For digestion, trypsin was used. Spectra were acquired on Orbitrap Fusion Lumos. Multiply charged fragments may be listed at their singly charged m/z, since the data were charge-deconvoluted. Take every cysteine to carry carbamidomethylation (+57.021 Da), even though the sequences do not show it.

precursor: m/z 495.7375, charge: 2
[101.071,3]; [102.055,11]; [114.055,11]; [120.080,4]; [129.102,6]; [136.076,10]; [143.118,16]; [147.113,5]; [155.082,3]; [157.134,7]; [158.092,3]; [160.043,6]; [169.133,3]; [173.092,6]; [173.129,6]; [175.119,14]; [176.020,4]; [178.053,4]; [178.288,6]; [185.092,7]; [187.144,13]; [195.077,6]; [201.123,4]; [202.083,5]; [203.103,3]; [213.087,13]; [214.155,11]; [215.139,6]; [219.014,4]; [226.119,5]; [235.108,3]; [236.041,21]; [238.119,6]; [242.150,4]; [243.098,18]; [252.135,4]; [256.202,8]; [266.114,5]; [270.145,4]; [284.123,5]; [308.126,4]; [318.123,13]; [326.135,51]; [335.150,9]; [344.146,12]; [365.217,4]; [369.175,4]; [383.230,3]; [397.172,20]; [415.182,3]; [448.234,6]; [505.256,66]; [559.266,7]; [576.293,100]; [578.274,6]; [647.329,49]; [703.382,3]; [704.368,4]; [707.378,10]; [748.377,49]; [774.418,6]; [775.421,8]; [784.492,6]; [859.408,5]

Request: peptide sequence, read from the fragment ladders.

Precursor: m/z 495.7375; charge: 2+; neutral mass: 989.460 Da.

The y series goes from the C-terminus, and its starting value is water plus a proton (19.018):
y1 175.119: +156.101 = R
y2 335.150: +160.031 = C(+57.02)
y3 448.234: +113.084 = L/I
y4 505.256: +57.022 = G
y5 576.293: +71.037 = A
y6 647.329: +71.036 = A
y7 748.377: +101.048 = T
What remains between the final y ion and the whole peptide (MH+)? 242.09 = tentatively N + Q, order unknown

b series (read from the N-terminus; start 1.007, a proton):
b1 114.055: +113.048 = A with the terminal +42.01
b2 243.098: +129.043 = E
b3 344.146: +101.048 = T
b4 415.182: +71.036 = A

Spectrum assigned to [Acetyl]-AETAAGLCR (calc. 989.460 Da). Telling L from I takes more than these masses.

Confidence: firm
Assigned peaks:
576.293  y(5)
505.256  y(4)
326.135  b(3)-H2O
647.329  y(6)
748.377  y(7)
397.172  b(4)-H2O
243.098  b(2)
175.119  y(1)
318.123  y(2)-NH3
344.146  b(3)
114.055  b(1)
102.055  immonium E
335.150  y(2)
559.266  y(5)-NH3
448.234  y(3)
173.092  internal TA
859.408  y(8)-H2O
242.150  internal AGL
158.092  y(1)-NH3
155.082  internal TA-H2O
415.182  b(4)